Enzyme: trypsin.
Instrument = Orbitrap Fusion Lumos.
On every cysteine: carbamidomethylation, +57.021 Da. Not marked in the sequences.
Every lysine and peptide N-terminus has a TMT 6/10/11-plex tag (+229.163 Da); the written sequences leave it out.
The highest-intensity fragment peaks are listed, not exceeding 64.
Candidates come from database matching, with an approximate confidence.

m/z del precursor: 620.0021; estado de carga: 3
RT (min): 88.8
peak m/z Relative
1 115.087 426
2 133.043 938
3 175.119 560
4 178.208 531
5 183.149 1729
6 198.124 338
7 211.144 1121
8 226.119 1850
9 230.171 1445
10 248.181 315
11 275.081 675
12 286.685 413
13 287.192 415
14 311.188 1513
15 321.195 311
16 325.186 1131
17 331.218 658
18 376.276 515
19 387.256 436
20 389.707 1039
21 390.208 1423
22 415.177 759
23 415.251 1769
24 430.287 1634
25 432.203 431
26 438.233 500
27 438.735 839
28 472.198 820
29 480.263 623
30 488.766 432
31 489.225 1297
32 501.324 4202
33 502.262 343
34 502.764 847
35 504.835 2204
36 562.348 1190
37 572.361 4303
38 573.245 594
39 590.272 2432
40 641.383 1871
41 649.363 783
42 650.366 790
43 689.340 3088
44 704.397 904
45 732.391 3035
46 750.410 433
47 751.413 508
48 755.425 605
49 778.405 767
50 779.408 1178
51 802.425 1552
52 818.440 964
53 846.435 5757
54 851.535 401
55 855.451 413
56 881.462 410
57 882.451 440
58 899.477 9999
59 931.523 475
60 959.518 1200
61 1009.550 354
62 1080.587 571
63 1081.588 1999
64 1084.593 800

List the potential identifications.
TVAACNLPIVTGPCR
Chance of being right: 0.99

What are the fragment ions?
899.477 y8, 846.435 b6, 572.361 b4, 501.324 b3, 689.340 y6, 732.391 b5, 590.272 y5, 183.149 internal LP-CO, 430.287 b2, 802.425 y7, 230.171 cleaved tag, 489.225 y4, 959.518 b7, 325.186 internal NLP, 211.144 internal LP, 818.440 a6, 133.043 imm. C(cam), 704.397 a5, 472.198 y4-NH3, 415.177 y3-NH3, 275.081 internal CN, 331.218 b1, 573.245 y5-NH3, 175.119 y1, 931.523 a7, 882.451 y8-NH3, 432.203 y3, 881.462 y8-H2O

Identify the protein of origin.
Protein AMBP (AMBP, E1CJT2), residues 283 to 297.

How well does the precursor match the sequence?
Using the theoretical m/z of 620.0007, one obtains an error of +2.2 ppm.